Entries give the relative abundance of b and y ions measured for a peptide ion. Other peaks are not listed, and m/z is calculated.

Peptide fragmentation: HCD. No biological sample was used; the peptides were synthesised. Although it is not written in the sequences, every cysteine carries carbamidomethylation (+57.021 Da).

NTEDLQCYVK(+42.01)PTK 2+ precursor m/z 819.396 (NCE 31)
```text
147.113  11 = y1
216.098  36 = b2
248.160  13 = y2
345.140  5 = b3
345.213  100 = y3
460.167  23 = b4
515.319  55 = y4
573.251  6 = b5
614.387  13 = y5
701.310  3 = b6
777.451  18 = y6
861.341  2 = b7
937.481  43 = y7
1024.404  1 = b8
1065.540  25 = y8
1178.624  14 = y9
1293.651  19 = y10
1422.693  11 = y11
```

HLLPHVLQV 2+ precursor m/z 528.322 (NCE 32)
```text
118.086  3 = y1
246.145  16 = y2
251.150  29 = b2
299.677  100 = b5^2
349.211  73 = b6^2
359.229  6 = y3
364.234  17 = b3
405.753  28 = b7^2
461.287  5 = b4
469.782  22 = b8^2
595.356  5 = y5
598.346  34 = b5
692.409  10 = y6
697.414  20 = b6
805.493  10 = y7
810.498  16 = b7
918.577  5 = y8
```

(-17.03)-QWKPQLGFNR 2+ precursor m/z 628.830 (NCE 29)
```text
175.119  3 = y1
289.162  2 = y2
298.119  2 = b2
416.227  11 = y7^2
426.214  5 = b3
436.230  2 = y3
480.275  14 = y8^2
493.252  18 = y4
523.266  3 = b4
606.336  11 = y5
651.325  3 = b5
734.394  5 = y6
764.409  4 = b6
831.447  100 = y7
```

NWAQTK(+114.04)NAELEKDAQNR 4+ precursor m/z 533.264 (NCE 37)
```text
175.119  14 = y1
289.162  8 = y2
301.130  21 = b2
366.193  26 = y6^2
372.167  10 = b3
417.220  14 = y3
422.209  4 = b6^2
430.715  8 = y7^2
487.257  26 = y8^2
488.258  78 = y4
544.276  5 = y13^3
551.778  19 = y9^2
587.297  32 = y10^2
603.284  100 = y5
635.812  11 = b10^2
644.318  34 = y11^2
731.379  53 = y6
765.387  8 = y12^2
815.911  18 = y13^2
843.411  7 = b6
860.422  47 = y7
973.506  34 = y8
1102.549  17 = y9
1173.586  10 = y10
1287.629  11 = y11
```

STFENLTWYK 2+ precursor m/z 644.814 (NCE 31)
```text
147.113  39 = y1
189.087  65 = b2
310.176  71 = y2
336.155  6 = b3
465.198  6 = b4
496.255  67 = y3
550.774  8 = y8^2
597.303  82 = y4
710.387  33 = y5
793.373  2 = b7
824.430  100 = y6
953.473  93 = y7
1100.541  90 = y8
1201.589  2 = y9
```